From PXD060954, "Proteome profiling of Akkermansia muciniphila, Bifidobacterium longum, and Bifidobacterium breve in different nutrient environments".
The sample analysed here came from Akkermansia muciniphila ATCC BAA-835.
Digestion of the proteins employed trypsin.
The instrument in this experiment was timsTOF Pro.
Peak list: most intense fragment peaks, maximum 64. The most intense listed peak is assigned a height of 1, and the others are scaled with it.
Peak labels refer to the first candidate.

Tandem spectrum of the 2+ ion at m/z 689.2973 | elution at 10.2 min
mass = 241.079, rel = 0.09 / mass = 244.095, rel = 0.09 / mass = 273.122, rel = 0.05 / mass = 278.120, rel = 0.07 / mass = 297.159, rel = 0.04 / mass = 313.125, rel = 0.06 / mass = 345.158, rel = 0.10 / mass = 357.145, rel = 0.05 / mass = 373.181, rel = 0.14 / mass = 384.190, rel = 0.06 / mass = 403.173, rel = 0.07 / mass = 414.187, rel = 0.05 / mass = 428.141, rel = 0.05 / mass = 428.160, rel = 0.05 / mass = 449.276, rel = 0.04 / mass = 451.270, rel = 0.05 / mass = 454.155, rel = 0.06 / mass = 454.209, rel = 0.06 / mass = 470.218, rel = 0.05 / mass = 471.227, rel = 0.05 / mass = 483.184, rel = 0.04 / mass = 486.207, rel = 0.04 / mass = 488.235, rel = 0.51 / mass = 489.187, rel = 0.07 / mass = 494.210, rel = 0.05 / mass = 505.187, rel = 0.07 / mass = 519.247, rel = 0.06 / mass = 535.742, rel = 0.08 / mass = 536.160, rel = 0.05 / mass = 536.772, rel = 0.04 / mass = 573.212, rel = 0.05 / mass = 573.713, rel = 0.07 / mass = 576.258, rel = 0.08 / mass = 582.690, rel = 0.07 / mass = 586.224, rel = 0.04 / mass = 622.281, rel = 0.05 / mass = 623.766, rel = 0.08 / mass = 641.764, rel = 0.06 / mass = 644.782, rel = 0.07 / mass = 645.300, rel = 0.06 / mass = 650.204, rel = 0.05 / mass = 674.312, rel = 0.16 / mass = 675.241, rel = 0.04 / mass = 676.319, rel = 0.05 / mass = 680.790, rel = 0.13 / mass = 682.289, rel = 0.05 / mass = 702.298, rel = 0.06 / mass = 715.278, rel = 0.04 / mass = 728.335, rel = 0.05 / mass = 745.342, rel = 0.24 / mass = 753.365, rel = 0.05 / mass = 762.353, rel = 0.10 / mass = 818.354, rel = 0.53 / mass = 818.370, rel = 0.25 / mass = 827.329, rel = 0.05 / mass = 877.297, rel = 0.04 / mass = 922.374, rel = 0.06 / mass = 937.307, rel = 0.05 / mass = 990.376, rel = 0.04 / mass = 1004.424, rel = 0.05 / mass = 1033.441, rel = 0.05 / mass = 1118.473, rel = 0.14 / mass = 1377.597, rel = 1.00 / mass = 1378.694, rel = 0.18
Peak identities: 488.235 (y4), 674.312 (y5), 818.370 (y7), 1004.424 (y9), 1118.473 (y10), 489.187 (b5), 470.218 (y4-H2O), 494.210 (y9-NH3++), 644.782 (y12-H2O++), 357.145 (b4-NH3), 680.790 (prec-NH3++), 1377.597 (prec)
Shortlist: {"ASTNDAGSWPEDK": "confident, 99%"}
Calculated monoisotopic mass: 1376.5844 Da; Mass error: -3.2 ppm; Share of listed intensity explained: 40%; Cleavages seen: 6 of 12; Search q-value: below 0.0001; Protein match: exo-alpha-sialidase (Amuc_1835, B2UN42); Taxon: Akkermansia muciniphila; Observed mass: 1376.580 Da